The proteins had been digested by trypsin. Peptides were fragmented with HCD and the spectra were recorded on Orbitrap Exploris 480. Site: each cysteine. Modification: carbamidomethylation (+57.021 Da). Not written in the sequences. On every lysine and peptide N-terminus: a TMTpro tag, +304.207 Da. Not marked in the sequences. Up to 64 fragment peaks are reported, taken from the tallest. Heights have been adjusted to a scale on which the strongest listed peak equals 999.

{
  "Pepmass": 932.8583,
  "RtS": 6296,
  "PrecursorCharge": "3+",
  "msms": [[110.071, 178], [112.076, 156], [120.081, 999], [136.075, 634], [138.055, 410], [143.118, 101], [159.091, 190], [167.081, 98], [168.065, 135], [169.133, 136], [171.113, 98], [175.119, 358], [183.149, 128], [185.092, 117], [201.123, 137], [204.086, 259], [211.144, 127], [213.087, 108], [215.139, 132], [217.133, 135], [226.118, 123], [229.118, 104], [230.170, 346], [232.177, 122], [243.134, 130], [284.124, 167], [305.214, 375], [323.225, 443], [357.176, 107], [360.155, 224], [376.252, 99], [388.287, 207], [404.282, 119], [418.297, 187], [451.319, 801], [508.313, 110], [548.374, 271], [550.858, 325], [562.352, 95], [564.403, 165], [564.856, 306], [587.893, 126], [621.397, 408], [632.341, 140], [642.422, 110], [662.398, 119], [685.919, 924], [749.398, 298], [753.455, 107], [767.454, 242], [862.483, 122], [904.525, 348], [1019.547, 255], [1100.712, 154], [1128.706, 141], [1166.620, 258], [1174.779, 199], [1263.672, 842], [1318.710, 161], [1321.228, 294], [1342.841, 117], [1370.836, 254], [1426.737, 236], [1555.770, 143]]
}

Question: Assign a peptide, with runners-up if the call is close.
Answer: VRVPTTGIIEYPFDLENIIFR
ID confidence: 0.99

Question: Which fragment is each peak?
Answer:
ion	m/z
imm F	120.08
imm Y	136.08
GI-CO internal	143.12
GI internal	171.11
y1	175.12
DL-CO internal	201.12
IE-CO internal	215.14
DL internal	229.12
IE internal	243.13
cleaved tag	305.21
LEN internal	357.18
PFD internal	360.16
b1	404.28
b7++	508.31
b8++	564.86
b9++	621.40
y10++	632.34
b3-NH3	642.42
y5	662.40
b10++	685.92
b11++	767.45
y7	904.53
y8	1019.55
a8	1100.71
b8	1128.71
y9	1166.62
y10	1263.67
a10	1342.84
b10	1370.84
y11	1426.74
y12	1555.77

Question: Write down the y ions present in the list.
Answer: y1, y5, y7, y8, y9, y10, y11 and y12.

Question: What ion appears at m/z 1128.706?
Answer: m/z 1128.706: b8, the first 8 residues (VRVPTTGI), charge 1+.

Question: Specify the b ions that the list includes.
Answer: b1, b7, b8, b9, b10 and b11.

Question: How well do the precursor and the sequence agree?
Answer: A theoretical m/z of 932.8588 puts the error at -0.6 ppm.